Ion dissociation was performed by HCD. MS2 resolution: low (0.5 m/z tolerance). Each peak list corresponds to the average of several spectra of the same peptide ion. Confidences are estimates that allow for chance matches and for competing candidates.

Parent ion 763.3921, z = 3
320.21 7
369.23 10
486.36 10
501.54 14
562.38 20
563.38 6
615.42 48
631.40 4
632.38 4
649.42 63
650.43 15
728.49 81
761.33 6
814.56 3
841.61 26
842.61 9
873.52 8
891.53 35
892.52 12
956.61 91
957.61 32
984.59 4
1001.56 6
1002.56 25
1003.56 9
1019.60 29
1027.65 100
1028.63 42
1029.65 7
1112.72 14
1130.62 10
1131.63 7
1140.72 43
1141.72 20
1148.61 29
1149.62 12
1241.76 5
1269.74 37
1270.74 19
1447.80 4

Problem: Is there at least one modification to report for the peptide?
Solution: None.

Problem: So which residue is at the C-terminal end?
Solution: That is lysine (K).

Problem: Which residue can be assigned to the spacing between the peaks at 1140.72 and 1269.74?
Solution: Observed difference: 129.02. Matching residue: glutamate (E). Residue mass: 129.04.

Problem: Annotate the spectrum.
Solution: 562.38 -> y5 | 649.42 -> y6 | 891.53 -> y8 | 1019.60 -> y9 | 1148.61 -> y10 | 1447.80 -> y13 | 486.36 -> b4 | 615.42 -> b5 | 728.49 -> b6 | 841.61 -> b7 | 956.61 -> b8 | 1027.65 -> b9 | 1140.72 -> b10 | 1269.74 -> b11 | 873.52 -> y8-H2O | 1001.56 -> y9-H2O | 1002.56 -> y9-NH3 | 1130.62 -> y10-H2O | 1112.72 -> a10 | 1241.76 -> a11 | 563.38 -> y5 iso1 | 650.43 -> y6 iso1 | 842.61 -> b7 iso1 | 892.52 -> y8 iso1 | 957.61 -> b8 iso1 | 1003.56 -> y9-NH3 iso1 | 1028.63 -> b9 iso1 | 1141.72 -> b10 iso1 | 1149.62 -> y10 iso1 | 1270.74 -> b11 iso1

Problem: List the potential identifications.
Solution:
1. RTVEEIIDALEQEISNVSDK - confident

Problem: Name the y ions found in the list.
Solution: y5, y6, y8, y9, y10 and y13.